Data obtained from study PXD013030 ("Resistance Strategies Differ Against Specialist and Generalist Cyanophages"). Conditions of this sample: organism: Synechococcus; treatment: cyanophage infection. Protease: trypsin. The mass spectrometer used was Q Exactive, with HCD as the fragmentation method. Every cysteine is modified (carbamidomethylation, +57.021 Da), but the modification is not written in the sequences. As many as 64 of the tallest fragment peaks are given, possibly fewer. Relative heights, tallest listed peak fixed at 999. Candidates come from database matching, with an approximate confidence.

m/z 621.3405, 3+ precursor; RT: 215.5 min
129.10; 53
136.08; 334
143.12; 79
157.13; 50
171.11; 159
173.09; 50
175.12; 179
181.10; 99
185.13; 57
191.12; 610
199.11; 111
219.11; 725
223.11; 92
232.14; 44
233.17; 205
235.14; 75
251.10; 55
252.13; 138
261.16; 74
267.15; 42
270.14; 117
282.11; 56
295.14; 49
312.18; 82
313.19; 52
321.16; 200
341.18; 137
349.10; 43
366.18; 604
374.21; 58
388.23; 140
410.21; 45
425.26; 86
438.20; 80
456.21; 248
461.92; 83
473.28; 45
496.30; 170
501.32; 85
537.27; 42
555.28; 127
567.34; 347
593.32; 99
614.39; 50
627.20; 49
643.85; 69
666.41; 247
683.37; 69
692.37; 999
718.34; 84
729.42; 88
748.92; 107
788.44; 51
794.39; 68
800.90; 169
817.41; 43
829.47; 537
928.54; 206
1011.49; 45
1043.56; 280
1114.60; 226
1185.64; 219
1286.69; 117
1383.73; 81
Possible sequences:
* AFFLPTAADVYVAALHR (99%)
Mods: none
Molecular formula: C89H132N22O22
Monoisotopic mass: 1860.9887 Da
Share of listed intensity explained: 80%
Bonds covered: 15 of 16
Measured neutral mass: 1861.000 Da
Order taken from the database: A1-F2
Fragment ions: 136.08 -> imm. Y, 143.12 -> int(VA-CO), 157.13 -> int(AL-CO), 171.11 -> int(VA), 173.09 -> int(TA), 175.12 -> y1, 181.10 -> int(PT-H2O), 185.13 -> int(AL), 191.12 -> a2, 199.11 -> int(PT), 219.11 -> b2, 233.17 -> int(FL-CO), 252.13 -> int(PTA-H2O), 261.16 -> int(FL), 267.15 -> int(FF-CO), 270.14 -> int(PTA), 295.14 -> int(FF), 312.18 -> y2, 341.18 -> int(PTAA), 366.18 -> b3, 425.26 -> y3, 456.21 -> int(PTAAD), 496.30 -> y4, 555.28 -> int(PTAADV), 567.34 -> y5, 593.32 -> y11++, 643.85 -> y12++, 666.41 -> y6, 683.37 -> y13-H2O++, 692.37 -> y13++, 748.92 -> y14++, 829.47 -> y7, 928.54 -> y8, 1043.56 -> y9, 1114.60 -> y10, 1185.64 -> y11, 1286.69 -> y12